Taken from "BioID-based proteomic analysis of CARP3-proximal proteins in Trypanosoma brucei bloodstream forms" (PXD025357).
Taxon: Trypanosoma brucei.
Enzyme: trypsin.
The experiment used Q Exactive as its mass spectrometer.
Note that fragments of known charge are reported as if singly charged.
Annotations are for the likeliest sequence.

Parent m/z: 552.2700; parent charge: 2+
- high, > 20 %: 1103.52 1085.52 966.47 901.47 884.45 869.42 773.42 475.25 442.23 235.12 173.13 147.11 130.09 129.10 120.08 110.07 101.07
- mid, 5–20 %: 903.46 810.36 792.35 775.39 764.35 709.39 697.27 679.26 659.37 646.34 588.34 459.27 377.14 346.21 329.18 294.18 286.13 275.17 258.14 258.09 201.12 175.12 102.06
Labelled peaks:
y1 +K	147.11
y2 +F	294.18
y7	709.39
y8 +C(+57.02)	869.42
y9 +P	966.47
b2 +HP	235.12
b7	697.27
b8 +L	810.36
y1-H2O	129.10
y1-NH3	130.09
b3-H2O	377.14
b7-H2O	679.26
b8-H2O	792.35
precursor	1103.52
internal-PC(+57.02)	258.09
internal-TGGL	329.18
immonium H	110.07
immonium F	120.08
Matches:
1) HPC(+57.02)STGGLFK, confident
Chemical formula: C48H74N14O14S
Calculated mass: 1102.5230 Da
Share of listed intensity explained: 50%
Bond coverage: 6 of 9
Order not shown by the fragments: S4-G7